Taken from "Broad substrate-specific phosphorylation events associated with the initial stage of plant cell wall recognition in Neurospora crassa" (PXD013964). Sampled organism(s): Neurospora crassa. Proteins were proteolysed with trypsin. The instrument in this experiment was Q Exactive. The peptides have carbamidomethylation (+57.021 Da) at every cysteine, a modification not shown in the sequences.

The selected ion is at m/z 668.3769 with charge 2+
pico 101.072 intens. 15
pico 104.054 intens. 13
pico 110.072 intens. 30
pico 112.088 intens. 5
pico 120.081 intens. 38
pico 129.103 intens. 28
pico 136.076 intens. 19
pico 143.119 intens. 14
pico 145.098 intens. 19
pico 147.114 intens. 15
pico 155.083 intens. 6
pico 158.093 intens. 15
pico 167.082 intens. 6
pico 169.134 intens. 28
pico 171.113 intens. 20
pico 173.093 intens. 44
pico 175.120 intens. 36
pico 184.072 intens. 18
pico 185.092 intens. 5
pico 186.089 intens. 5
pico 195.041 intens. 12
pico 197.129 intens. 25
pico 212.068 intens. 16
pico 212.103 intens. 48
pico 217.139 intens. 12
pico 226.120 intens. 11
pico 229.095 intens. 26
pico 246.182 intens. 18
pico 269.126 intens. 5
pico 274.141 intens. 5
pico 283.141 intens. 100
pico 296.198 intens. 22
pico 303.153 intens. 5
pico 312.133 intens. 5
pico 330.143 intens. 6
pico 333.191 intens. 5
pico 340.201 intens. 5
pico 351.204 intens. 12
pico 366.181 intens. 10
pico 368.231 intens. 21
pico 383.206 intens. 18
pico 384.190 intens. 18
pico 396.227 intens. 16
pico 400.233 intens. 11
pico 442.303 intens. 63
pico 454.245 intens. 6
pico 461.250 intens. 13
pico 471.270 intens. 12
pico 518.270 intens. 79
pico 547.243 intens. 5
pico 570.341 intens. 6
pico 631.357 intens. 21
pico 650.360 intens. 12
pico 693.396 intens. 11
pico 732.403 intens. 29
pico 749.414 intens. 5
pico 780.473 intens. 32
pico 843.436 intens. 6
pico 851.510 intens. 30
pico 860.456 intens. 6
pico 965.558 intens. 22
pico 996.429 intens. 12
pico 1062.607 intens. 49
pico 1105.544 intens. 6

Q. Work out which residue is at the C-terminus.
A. Arginine, symbol R.

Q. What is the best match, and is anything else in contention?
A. TATPNALPVAPQR
Confidence in the match: probable
Alternatives: n/a

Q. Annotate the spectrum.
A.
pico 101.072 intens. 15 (Q immonium)
pico 104.054 intens. 13 (unassigned)
pico 110.072 intens. 30 (unassigned)
pico 112.088 intens. 5 (R-17 immonium)
pico 120.081 intens. 38 (unassigned)
pico 129.103 intens. 28 (unassigned)
pico 136.076 intens. 19 (unassigned)
pico 143.119 intens. 14 (unassigned)
pico 145.098 intens. 19 (a2)
pico 147.114 intens. 15 (unassigned)
pico 155.083 intens. 6 (b2-18)
pico 158.093 intens. 15 (y1-17)
pico 167.082 intens. 6 (unassigned)
pico 169.134 intens. 28 (unassigned)
pico 171.113 intens. 20 (unassigned)
pico 173.093 intens. 44 (b2)
pico 175.120 intens. 36 (y1)
pico 184.072 intens. 18 (unassigned)
pico 185.092 intens. 5 (unassigned)
pico 186.089 intens. 5 (unassigned)
pico 195.041 intens. 12 (unassigned)
pico 197.129 intens. 25 (unassigned)
pico 212.068 intens. 16 (unassigned)
pico 212.103 intens. 48 (unassigned)
pico 217.139 intens. 12 (unassigned)
pico 226.120 intens. 11 (unassigned)
pico 229.095 intens. 26 (unassigned)
pico 246.182 intens. 18 (unassigned)
pico 269.126 intens. 5 (unassigned)
pico 274.141 intens. 5 (b3)
pico 283.141 intens. 100 (int PNA)
pico 296.198 intens. 22 (unassigned)
pico 303.153 intens. 5 (unassigned)
pico 312.133 intens. 5 (unassigned)
pico 330.143 intens. 6 (unassigned)
pico 333.191 intens. 5 (unassigned)
pico 340.201 intens. 5 (unassigned)
pico 351.204 intens. 12 (unassigned)
pico 366.181 intens. 10 (unassigned)
pico 368.231 intens. 21 (unassigned)
pico 383.206 intens. 18 (y3-17)
pico 384.190 intens. 18 (int ATPN)
pico 396.227 intens. 16 (int PNAL)
pico 400.233 intens. 11 (y3)
pico 442.303 intens. 63 (unassigned)
pico 454.245 intens. 6 (y4-17)
pico 461.250 intens. 13 (unassigned)
pico 471.270 intens. 12 (y4)
pico 518.270 intens. 79 (unassigned)
pico 547.243 intens. 5 (unassigned)
pico 570.341 intens. 6 (y5)
pico 631.357 intens. 21 (unassigned)
pico 650.360 intens. 12 (y6-17)
pico 693.396 intens. 11 (unassigned)
pico 732.403 intens. 29 (unassigned)
pico 749.414 intens. 5 (unassigned)
pico 780.473 intens. 32 (y7)
pico 843.436 intens. 6 (unassigned)
pico 851.510 intens. 30 (y8)
pico 860.456 intens. 6 (unassigned)
pico 965.558 intens. 22 (y9)
pico 996.429 intens. 12 (unassigned)
pico 1062.607 intens. 49 (y10)
pico 1105.544 intens. 6 (unassigned)

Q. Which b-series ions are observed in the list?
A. b2 and b3.